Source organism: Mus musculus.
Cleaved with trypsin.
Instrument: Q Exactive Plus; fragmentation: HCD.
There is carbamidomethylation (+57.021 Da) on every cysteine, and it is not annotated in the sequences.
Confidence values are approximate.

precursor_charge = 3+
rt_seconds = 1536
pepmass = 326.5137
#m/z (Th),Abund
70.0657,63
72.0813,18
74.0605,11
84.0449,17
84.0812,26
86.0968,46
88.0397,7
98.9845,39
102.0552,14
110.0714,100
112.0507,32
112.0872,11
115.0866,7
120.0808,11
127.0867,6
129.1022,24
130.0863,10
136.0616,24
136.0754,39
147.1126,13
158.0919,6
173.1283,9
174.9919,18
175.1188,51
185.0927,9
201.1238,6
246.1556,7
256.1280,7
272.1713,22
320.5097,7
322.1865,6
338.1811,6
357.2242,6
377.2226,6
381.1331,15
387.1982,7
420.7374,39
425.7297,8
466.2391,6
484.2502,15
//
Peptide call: HSLRPPDR (99%)
PTMs: none; Chemical formula: C41H68N16O12; Theoretical neutral mass: 976.5203 Da; Error: -1.0 ppm; Intensity explained: 50%; Source protein: Synaptotagmin-5 (Syt5, Q9R0N5); Taxon: Mus musculus; Specificity: one end was not made by the enzyme
Matched peaks: 110.07 H immonium, 70.07 P immonium, 175.12 y1, 86.10 L/I immonium, 420.74 y7^2+, 484.25 y4, 112.09 R-NH3 immonium, 173.13 internal-SL-CO, 88.04 D immonium, 387.20 y3, 320.51 p-H2O^3+, 158.09 y1-NH3, 377.22 y6^2+, 357.22 internal-SLR, 466.24 y4-H2O, 201.12 internal-SL, 338.18 b3